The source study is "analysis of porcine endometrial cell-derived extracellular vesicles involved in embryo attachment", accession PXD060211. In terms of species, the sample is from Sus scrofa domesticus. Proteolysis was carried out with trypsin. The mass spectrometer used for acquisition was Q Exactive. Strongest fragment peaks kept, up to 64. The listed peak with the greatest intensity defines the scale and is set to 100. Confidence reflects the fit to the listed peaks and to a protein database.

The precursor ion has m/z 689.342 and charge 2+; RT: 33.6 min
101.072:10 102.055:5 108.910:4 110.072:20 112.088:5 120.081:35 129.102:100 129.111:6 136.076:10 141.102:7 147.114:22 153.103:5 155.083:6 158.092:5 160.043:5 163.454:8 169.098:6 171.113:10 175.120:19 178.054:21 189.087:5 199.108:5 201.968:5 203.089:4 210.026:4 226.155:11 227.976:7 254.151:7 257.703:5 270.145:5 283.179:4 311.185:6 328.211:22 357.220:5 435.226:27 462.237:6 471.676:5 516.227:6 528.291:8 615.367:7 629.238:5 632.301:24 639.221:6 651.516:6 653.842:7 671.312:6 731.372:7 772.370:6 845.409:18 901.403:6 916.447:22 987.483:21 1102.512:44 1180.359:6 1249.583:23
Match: KFDAANVAEQER (secure)
Elemental formula: C58H92N18O21 | Calculated mass: 1376.6684 Da | Bond coverage: 8 of 11 | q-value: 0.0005 | Measured neutral mass: 1376.669 Da
Peak identities:
175.120,y1 +R
632.301,y5
731.372,y6 +V
845.409,y7 +N
916.447,y8 +A
987.483,y9 +A
1102.512,y10 +D
1249.583,y11 +F
462.237,b4
158.092,y1-NH3
101.072,Imm-Q
102.055,Imm-E
112.088,Imm-R-NH3
120.081,Imm-F